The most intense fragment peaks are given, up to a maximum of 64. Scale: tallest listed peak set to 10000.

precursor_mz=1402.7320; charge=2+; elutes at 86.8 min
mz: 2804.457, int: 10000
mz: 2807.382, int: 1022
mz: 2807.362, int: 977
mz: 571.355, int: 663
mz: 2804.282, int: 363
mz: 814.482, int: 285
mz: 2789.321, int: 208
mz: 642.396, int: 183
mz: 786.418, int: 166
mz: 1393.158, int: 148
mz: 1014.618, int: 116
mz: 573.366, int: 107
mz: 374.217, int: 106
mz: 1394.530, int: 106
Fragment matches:
571.36	y5
642.40	y6 +A
814.48	y8 +TA
786.42	b8
2804.46	prec
Match: VSFGGQPLYSAVDSAGAAQAITAAPSLVR
Probability: 60%

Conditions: For digestion, trypsin was used. Measured on timsTOF HT.